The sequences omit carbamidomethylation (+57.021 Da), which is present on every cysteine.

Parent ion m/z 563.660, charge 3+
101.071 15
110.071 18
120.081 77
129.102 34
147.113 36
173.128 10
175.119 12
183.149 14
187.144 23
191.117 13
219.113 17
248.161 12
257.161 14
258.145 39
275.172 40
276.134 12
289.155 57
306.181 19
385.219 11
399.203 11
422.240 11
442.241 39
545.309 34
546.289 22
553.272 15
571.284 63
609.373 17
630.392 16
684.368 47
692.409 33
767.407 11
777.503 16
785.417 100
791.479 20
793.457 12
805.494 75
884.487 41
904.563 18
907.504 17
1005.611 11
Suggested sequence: LPLREPVVTLEGHTK
How sure: near certain
Also possible: n/a
PTMs: none
Explained intensity: 56%
Bond coverage: 9 of 14
Annotated peaks:
m/z 785.42: y7
m/z 805.49: b7
m/z 571.28: y5
m/z 684.37: y6
m/z 884.49: y8
m/z 442.24: y4
m/z 147.11: y1
m/z 129.10: y1-H2O
m/z 692.41: internal PLREPV
m/z 904.56: b8
m/z 110.07: imm H
m/z 609.37: b5
m/z 777.50: a7
m/z 553.27: y5-H2O
m/z 183.15: a2
m/z 248.16: y2
m/z 385.22: y3
m/z 1005.61: b9
m/z 767.41: y7-H2O

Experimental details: Material from Homo sapiens was analysed. Conditions of this sample: clinical group: histologically normal; time: adult; material: natural killer cells; extract: basic reversed-phase peptide fractionation; method: basic reversed-phase fractionation, LTQ Orbitrap Velos; fraction: 14. The spectra were recorded with HCD fragmentation.